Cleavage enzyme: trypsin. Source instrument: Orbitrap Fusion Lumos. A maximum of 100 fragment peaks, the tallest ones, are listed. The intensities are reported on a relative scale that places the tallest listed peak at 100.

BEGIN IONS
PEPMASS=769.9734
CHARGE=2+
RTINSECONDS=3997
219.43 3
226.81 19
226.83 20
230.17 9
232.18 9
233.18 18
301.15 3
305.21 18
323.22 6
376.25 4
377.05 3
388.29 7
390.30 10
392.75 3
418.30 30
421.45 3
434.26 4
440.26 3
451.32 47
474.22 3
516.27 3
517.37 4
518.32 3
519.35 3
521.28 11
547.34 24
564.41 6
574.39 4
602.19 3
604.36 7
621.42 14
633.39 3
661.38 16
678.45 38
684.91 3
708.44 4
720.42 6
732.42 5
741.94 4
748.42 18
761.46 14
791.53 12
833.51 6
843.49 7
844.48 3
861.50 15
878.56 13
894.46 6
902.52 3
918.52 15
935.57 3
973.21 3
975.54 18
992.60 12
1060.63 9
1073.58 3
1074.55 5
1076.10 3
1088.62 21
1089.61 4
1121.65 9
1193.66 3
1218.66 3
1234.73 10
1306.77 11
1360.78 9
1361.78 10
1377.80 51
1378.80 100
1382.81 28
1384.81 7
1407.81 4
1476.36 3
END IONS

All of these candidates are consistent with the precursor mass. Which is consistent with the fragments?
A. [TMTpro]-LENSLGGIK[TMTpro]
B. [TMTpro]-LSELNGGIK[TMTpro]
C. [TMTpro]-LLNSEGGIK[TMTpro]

Answer: A
Matched b and y ions by option: 16 for A, 10 for B and 10 for C.

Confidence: confident
Annotated peaks: [(451.32, "y1"), (678.45, "y4"), (418.30, "b1"), (547.34, "b2"), (1088.62, "b8"), (305.21, "cleaved tag"), (748.42, "b4"), (975.54, "b7"), (661.38, "b3"), (861.50, "b5"), (918.52, "b6"), (761.46, "precursor-NH3++"), (621.42, "y3"), (878.56, "y6"), (791.53, "y5"), (992.60, "y7"), (390.30, "a1"), (1121.65, "y8"), (1060.63, "a8"), (843.49, "b5-H2O"), (564.41, "y2"), (833.51, "a5"), (720.42, "a4"), (519.35, "a2"), (633.39, "a3")]